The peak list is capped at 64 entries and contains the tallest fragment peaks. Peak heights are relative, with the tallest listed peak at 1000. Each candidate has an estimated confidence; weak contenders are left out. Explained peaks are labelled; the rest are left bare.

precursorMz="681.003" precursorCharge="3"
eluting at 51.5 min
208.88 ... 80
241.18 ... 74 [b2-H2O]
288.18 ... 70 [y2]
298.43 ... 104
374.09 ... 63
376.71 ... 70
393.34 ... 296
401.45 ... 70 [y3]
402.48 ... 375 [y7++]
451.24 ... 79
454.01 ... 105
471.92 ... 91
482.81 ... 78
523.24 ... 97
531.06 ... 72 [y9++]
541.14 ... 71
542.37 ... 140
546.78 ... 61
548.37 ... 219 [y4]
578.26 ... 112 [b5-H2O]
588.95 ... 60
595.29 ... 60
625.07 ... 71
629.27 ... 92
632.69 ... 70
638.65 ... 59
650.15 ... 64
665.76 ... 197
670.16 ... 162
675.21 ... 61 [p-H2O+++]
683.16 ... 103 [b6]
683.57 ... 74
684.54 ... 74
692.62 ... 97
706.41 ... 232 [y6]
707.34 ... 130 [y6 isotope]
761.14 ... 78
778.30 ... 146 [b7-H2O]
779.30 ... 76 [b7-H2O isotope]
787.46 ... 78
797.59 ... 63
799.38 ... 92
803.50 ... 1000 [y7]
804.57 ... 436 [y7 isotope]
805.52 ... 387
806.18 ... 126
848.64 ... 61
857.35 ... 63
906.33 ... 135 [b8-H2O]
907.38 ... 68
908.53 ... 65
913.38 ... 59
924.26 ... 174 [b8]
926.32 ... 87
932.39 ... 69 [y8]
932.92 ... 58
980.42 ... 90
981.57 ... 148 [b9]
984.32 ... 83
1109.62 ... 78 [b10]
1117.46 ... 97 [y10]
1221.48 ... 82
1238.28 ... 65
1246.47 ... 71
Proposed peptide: EEAEHSLQGQEPGTFILR
Estimated confidence: 99%
Alternative assignments: -
Molecular formula: C88H137N25O31; Calculated monoisotopic mass: 2039.9912 Da; Share of listed intensity explained: 49%; Cleavages seen: 9 of 17; Residues whose order the peaks leave open: E1-S6, L7-Q8, G13-T14, L17-R18

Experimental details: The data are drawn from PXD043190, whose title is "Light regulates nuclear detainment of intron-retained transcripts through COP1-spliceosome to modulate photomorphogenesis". The biological source of the sample is Arabidopsis thaliana. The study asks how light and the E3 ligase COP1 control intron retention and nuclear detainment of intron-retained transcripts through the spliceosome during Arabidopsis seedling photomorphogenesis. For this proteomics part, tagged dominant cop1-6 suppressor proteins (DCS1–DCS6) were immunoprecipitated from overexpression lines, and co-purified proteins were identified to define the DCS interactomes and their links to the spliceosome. Immunoprecipitation of tagged DCS proteins, on-bead Lys-C/trypsin digestion, StageTip cleanup; Easy-nLC 1200 with a 35 cm C18 column, 75 min gradient; Orbitrap Eclipse DDA with HCD fragmentation and ion-trap MS2. The sample: genotype: DCS6 overexpression (YFP tag); treatment: immunoprecipitation bait DCS6 (YFP tag). Protease used: trypsin. Fragmented by HCD. Fragment masses are of low resolution, good to about 0.5 m/z.